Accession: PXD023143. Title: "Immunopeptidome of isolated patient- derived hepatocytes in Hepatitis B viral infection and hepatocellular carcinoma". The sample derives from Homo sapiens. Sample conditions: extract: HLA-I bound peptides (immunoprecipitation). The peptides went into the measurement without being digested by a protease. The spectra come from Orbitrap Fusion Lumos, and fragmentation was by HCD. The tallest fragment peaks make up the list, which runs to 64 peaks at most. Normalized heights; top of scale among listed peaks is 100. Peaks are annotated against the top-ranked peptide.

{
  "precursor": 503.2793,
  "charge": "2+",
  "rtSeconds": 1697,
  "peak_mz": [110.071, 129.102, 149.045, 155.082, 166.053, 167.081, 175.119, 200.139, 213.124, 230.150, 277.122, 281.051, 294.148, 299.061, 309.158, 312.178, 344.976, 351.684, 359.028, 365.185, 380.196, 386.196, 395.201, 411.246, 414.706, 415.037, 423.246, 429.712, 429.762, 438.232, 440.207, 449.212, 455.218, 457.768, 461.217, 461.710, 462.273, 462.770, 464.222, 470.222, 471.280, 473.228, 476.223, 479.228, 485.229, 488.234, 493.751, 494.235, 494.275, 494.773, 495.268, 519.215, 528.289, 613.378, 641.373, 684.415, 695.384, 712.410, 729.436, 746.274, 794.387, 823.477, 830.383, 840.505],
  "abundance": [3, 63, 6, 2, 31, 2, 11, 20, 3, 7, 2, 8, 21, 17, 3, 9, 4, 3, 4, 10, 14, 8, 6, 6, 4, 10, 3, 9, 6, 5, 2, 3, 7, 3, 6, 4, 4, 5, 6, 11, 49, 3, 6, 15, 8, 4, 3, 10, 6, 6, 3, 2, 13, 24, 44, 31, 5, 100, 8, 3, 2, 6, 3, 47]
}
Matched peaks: 166.053 = y1 +M[+15.9949], 294.148 = y2 +K, 365.185 = y3 +A, 528.289 = b4, 641.373 = b5 +L, 712.410 = b6 +A, 840.505 = b7 +K, 230.150 = y2-64, 277.122 = y2-17, 695.384 = b6-17, 823.477 = b7-17, 613.378 = a5, 684.415 = a6, 471.280 = precursor-64^2, 494.275 = precursor-18^2, 494.773 = precursor-18^2 13C
Assignment: KQRDLAKM[+15.9949]
Confidence: 50%
Next best: RNLGSIAKM[+15.9949] (prob. 35%)
Another sequence also explains some of the peaks.
Measured neutral mass: 1004.544 Da